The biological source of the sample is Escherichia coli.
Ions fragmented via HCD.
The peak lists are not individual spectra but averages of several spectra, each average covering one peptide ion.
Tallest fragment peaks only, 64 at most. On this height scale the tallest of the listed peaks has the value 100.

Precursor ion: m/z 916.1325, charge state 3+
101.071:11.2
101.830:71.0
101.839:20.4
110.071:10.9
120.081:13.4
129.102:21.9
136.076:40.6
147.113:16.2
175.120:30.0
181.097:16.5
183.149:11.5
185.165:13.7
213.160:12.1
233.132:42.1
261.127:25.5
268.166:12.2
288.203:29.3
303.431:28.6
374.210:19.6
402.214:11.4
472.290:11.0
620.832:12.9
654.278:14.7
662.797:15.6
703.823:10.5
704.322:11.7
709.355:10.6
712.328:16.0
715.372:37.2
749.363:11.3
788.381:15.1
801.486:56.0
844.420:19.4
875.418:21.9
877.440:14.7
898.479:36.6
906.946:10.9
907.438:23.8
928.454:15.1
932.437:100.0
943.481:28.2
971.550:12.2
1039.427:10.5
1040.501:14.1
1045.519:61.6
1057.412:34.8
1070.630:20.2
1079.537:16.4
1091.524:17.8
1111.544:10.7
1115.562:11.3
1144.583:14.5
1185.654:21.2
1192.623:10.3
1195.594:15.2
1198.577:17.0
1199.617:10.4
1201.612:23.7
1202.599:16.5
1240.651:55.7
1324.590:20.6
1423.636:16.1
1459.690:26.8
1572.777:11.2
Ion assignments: y1 at 175.120; y2 at 288.203; y4 at 472.290; y9 at 971.550; y21²⁺ at 1115.562; y22²⁺ at 1195.594; b14-H2O at 1459.690; immonium F at 120.081
Best hit: AALTC(cam)GDGAFIRDEANITLVADSPLR
Confidence: 60%
Next best: n/a